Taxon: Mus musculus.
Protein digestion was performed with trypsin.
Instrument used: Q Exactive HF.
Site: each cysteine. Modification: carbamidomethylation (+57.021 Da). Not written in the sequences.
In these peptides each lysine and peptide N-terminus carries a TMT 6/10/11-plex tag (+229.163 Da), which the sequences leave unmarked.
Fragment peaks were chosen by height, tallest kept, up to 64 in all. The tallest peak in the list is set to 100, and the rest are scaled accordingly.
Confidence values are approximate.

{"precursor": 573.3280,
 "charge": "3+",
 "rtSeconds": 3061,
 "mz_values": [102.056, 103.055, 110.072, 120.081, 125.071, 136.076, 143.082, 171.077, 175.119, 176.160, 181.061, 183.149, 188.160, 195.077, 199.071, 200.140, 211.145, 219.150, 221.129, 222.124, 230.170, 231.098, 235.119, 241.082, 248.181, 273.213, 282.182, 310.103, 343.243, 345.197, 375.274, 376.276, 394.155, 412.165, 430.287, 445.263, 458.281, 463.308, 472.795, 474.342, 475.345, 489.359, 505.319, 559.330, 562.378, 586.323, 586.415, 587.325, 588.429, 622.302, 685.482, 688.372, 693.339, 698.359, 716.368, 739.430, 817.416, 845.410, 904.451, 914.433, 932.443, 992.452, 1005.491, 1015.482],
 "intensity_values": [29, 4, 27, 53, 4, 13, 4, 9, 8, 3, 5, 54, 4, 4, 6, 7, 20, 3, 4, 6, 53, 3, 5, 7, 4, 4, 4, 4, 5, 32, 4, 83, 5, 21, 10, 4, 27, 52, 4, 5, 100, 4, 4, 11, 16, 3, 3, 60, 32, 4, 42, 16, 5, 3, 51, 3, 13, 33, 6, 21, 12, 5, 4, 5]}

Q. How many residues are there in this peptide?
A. Residue count: 11.

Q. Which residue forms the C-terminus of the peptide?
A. Lysine, K.

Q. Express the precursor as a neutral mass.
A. In daltons, 1716.962, from (m/z − 1.00728) × 3.

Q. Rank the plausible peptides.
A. DLEEESTPIVK (prob. 0.99)

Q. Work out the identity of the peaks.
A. {"376.276": "y1", "475.345": "y2", "588.429": "y3", "685.482": "y4", "343.243": "y4^2", "345.197": "b1", "458.281": "b2", "587.325": "b3", "716.368": "b4", "845.410": "b5", "932.443": "b6", "698.359": "b4-H2O", "914.433": "b6-H2O", "1015.482": "b7-H2O", "430.287": "a2", "559.330": "a3", "688.372": "a4", "817.416": "a5", "904.451": "a6", "183.149": "PI-CO internal", "211.145": "PI internal", "102.056": "E immonium", "230.170": "whole tag"}